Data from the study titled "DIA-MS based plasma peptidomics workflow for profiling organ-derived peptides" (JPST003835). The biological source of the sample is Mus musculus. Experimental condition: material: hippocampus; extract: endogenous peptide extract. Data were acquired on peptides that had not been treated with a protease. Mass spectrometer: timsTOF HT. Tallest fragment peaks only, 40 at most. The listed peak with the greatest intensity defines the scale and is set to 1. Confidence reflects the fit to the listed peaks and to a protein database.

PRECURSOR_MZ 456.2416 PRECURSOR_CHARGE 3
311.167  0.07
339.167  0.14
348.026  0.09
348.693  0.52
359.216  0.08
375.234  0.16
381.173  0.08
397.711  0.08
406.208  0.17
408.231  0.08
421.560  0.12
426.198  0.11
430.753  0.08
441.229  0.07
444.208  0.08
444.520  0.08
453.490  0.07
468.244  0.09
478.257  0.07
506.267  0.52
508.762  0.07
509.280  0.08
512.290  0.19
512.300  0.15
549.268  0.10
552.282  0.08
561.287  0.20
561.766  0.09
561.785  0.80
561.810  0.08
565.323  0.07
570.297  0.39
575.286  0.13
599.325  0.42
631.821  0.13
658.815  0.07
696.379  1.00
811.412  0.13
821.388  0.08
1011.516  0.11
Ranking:
  NLQSLDPSHRIS: 0.99
Mods: none | Molecular formula: C57H95N19O20 | Precursor error: +2.1 ppm | Intensity explained: 69% | Cleavages seen: 7 of 11 | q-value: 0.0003 | Measured neutral mass: 1365.703 Da | Residues whose order the peaks leave open: N1-L2, S4-L5, R10-S12
Identified fragments: 375.234 y3+, 512.290 y4+, 599.325 y5+, 696.379 y6+, 348.693 y6++, 811.412 y7+, 406.208 y7++, 1011.516 y9+, 506.267 y9++, 570.297 y10++, 561.287 y10-H2O++, 561.785 y10-NH3++, 339.167 b3-NH3+, 426.198 b4-NH3+, 444.208 int. QSLD